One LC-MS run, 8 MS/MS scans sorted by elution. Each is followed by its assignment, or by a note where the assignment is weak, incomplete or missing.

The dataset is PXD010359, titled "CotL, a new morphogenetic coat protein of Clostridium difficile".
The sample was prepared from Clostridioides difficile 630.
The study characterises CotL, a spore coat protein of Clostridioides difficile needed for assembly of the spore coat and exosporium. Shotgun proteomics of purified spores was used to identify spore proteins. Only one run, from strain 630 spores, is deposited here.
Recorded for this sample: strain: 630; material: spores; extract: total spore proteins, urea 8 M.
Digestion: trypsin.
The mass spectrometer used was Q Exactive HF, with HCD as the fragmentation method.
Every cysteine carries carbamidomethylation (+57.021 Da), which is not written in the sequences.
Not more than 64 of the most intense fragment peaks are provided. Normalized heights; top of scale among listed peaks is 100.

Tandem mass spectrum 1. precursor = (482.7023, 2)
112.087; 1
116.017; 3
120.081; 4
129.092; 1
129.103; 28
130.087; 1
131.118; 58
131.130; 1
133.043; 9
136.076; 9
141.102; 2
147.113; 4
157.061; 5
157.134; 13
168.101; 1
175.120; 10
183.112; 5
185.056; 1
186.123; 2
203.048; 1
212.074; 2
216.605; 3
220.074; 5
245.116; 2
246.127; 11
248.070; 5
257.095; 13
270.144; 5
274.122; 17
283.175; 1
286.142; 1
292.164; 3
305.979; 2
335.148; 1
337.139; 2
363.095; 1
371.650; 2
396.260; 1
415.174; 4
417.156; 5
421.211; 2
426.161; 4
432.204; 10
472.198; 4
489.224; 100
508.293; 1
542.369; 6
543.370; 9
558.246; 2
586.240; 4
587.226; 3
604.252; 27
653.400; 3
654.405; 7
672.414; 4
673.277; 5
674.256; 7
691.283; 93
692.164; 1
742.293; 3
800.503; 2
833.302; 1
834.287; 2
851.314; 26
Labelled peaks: imm R-NH3 = 112.09, imm C(cam) = 133.04, y(1) = 175.12, internal-CS-CO = 220.07, y(4) 2+ = 245.12, a(2) = 246.13, internal-CS = 248.07, b(2) = 274.12, y(2) = 335.15, y(6)-H2O 2+ = 337.14, internal-CSN(+0.98) = 363.10, y(3)-NH3 = 415.17, y(7)-H2O 2+ = 417.16, y(7) 2+ = 426.16, y(3) = 432.20, y(4)-NH3 = 472.20, y(4) = 489.22, y(5)-NH3 = 587.23, y(5) = 604.25, y(6)-H2O = 673.28, y(6)-NH3 = 674.26, y(6) = 691.28, y(7)-H2O = 833.30, y(7)-NH3 = 834.29, y(7) = 851.31
Peptide: LCSN(+0.98)GPCR (99%)
Backbone bonds with an ion: 7 of 7; Order taken from the database: none

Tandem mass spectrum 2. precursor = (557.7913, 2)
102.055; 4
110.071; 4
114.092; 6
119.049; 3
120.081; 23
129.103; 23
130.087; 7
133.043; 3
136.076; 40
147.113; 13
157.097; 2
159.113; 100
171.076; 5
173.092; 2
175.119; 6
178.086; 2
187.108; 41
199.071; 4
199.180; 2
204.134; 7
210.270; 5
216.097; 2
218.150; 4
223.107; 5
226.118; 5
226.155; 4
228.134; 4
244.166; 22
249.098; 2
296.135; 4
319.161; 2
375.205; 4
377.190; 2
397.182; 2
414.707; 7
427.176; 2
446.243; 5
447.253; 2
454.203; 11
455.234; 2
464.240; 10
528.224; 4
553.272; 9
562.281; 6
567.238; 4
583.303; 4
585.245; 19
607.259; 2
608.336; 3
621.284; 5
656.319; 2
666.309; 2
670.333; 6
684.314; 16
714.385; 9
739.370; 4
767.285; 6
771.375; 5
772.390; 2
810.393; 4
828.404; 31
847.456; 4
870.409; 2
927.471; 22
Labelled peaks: imm H = 110.07, y(1)-H2O = 129.10, y(1)-NH3 = 130.09, y(1) = 147.11, internal-VG = 157.10, a(2) = 159.11, b(2) = 187.11, y(2)-H2O = 226.16, y(2) = 244.17, internal-SHA = 296.14, y(3) = 375.21, y(7)-H2O 2+ = 377.19, internal-TSHA = 397.18, y(8) 2+ = 414.71, internal-SHAM = 427.18, y(4) = 446.24, y(9)-H2O 2+ = 455.23, y(9) 2+ = 464.24, y(5) = 583.30, y(6) = 670.33, b(8) = 739.37, y(7) = 771.38, y(8)-H2O = 810.39, y(8) = 828.40, b(9) = 870.41, y(9) = 927.47
Peptide: SVVGTSHAMPK selected as M+1 (99%)
Backbone bonds with an ion: 9 of 10; Order taken from the database: S1-V2

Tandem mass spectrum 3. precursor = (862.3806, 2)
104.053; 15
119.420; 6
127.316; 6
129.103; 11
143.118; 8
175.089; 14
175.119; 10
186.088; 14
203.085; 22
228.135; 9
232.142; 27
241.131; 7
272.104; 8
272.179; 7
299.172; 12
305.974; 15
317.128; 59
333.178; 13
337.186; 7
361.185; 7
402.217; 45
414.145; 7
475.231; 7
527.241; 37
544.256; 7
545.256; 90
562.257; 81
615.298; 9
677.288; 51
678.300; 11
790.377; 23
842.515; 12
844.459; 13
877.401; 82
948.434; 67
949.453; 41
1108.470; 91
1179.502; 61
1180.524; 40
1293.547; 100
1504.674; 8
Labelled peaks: imm M = 104.05, a(2) = 175.09, y(1) = 175.12, internal-NA = 186.09, b(2) = 203.09, internal-IN = 228.14, y(2) = 232.14, internal-INA = 299.17, b(4) = 317.13, y(3) = 361.19, y(4) = 475.23, b(6) = 544.26, b(6) iso1 = 545.26, y(5) = 562.26, b(7) = 615.30, y(6) = 677.29, y(7) = 790.38, y(8) = 877.40, y(9) = 948.43, y(10) = 1108.47, y(11) = 1179.50, y(12) = 1293.55
Peptide: MAGGINACASIDSNEGR selected as M+1 (99%)
Backbone bonds with an ion: 14 of 16; Order taken from the database: M1-A2

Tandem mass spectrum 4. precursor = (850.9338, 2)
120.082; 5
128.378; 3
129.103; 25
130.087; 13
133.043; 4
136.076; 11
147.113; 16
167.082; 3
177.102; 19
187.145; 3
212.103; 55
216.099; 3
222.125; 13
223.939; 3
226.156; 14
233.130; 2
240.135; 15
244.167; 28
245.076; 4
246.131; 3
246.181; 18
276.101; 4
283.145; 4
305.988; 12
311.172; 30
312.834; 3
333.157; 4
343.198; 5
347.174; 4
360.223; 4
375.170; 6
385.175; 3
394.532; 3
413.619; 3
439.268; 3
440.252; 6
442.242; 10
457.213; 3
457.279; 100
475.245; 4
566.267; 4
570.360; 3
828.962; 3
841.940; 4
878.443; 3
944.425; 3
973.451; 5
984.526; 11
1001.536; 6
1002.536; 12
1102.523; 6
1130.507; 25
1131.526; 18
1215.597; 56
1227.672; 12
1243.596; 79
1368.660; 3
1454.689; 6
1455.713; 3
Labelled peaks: y(1)-H2O = 129.10, y(1)-NH3 = 130.09, imm C(cam) = 133.04, y(1) = 147.11, internal-PN = 212.10, y(2) = 246.18, internal-PNV = 311.17, y(3)-NH3 = 343.20, y(3) = 360.22, y(4)-H2O = 439.27, y(4)-NH3 = 440.25, b(4) = 442.24, y(4) = 457.28, y(5) = 570.36, y(9)-NH3 = 984.53, y(9) = 1001.54, y(9) iso1 = 1002.54, b(10) = 1130.51, a(11) = 1215.60, b(11) = 1243.60, b(13) = 1454.69
Peptide: GIDRPCLCSAIPNVK selected as M+1 (99%)
Backbone bonds with an ion: 7 of 14; Order taken from the database: G1-R4, P5-C6, L7-A10

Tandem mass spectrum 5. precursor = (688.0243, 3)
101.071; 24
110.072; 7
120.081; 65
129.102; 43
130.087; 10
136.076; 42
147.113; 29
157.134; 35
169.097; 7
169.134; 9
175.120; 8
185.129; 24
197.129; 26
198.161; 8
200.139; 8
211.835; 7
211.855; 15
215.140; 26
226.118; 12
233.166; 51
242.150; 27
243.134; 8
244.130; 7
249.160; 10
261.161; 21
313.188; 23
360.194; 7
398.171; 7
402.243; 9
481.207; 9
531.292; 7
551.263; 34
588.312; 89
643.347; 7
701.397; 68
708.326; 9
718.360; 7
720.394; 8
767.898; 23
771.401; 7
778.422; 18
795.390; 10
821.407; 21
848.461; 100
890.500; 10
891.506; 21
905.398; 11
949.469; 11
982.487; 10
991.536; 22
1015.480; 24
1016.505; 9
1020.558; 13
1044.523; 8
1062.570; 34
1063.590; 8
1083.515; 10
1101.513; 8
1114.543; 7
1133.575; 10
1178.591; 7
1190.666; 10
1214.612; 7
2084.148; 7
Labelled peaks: imm Q = 101.07, imm F = 120.08, imm Y = 136.08, y(1) = 175.12, b(2)-H2O = 226.12, b(2) = 244.13, a(3) = 313.19, internal-PVY = 360.19, internal-PANN(+0.98) = 398.17, y(3) = 402.24, y(4) = 531.29, b(10) 2+ = 551.26, y(5) = 588.31, y(6) = 701.40, b(7) = 771.40, y(7) = 848.46, b(10)-H2O = 1083.52, b(10) = 1101.51, b(11) = 1214.61
Peptide: DKPVYPANN(+0.98)TLFIGEVQR (55%); DKPVYPAN(+0.98)NTLFIGEVQR (40%)
The doubt is over which residue is modified.

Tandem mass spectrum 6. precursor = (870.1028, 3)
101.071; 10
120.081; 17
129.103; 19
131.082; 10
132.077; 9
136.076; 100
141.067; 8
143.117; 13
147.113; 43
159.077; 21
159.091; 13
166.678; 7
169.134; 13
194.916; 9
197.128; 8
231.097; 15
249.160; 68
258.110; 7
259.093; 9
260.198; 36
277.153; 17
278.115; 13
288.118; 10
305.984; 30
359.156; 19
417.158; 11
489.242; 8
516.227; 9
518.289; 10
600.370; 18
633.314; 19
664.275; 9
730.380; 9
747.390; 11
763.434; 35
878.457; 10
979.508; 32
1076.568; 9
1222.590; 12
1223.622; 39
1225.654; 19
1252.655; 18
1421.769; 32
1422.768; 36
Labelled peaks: imm Q = 101.07, imm F = 120.08, y(1)-H2O = 129.10, imm Y = 136.08, y(1) = 147.11, internal-PV-CO = 169.13, internal-PV = 197.13, internal-TE = 231.10, a(2) = 249.16, internal-EQ = 258.11, y(2) = 260.20, b(2) = 277.15, internal-YN = 278.12, internal-TEQ = 359.16, y(5) = 600.37, b(6)-H2O = 730.38, y(6) = 763.43, y(7) = 878.46, y(8) = 979.51, y(10) = 1225.65, y(12) = 1421.77, y(12) iso1 = 1422.77
Peptide: YITEQIYNCPVFVTDYPKDIK selected as M+2 (90%)
Backbone bonds with an ion: 9 of 20; Order taken from the database: Y1-I2, T3-C9, P10-V11, F12-V13, P17-D19

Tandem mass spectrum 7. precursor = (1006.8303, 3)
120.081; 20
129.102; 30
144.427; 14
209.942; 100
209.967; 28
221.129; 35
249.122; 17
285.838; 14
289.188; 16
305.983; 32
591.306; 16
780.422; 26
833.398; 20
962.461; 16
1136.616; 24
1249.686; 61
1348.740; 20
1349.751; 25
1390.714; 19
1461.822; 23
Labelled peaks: imm F = 120.08, y(1)-H2O = 129.10, a(2) = 221.13, b(2) = 249.12, y(6) = 780.42, y(10) = 1249.69, y(11) = 1348.74, y(11) iso1 = 1349.75, y(12) = 1461.82
Peptide: TFDNGM(+15.99)ICASEQSVIVLENIYNEVKK selected as M+1 (50%); TFDN(+0.98)GM(+15.99)ICASEQSVIVLENIYNEVKK (5%); something else (45%)
Deamidation and a 13C precursor both add about 1 Da.

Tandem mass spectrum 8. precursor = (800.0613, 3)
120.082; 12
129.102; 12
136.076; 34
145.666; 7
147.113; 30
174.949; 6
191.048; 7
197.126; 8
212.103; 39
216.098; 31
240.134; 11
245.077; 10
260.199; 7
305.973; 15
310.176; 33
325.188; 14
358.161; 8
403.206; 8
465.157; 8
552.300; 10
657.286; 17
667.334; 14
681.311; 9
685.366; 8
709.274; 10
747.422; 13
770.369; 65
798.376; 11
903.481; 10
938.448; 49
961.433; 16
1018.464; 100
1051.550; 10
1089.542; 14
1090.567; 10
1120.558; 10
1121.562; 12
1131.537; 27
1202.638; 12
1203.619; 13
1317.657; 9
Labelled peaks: y(1)-H2O = 129.10, imm Y = 136.08, y(1) = 147.11, internal-SQ = 216.10, b(3)-H2O = 240.13, internal-DE = 245.08, y(2) = 310.18, internal-DEL = 358.16, y(4) = 552.30, b(6) = 657.29, y(5) = 667.33, b(7) = 770.37, y(6) = 798.38, b(9) = 938.45, y(7) = 961.43, y(8) = 1018.46, b(10) = 1051.55, b(11)-H2O = 1120.56, b(11)-H2O iso1 = 1121.56, y(9) = 1131.54
Peptide: ASVMMHLPALSQLGYMDELYK selected as M+1 (99%)
Backbone bonds with an ion: 12 of 20; Order taken from the database: A1-H6, P8-A9, S11-Q12, E18-L19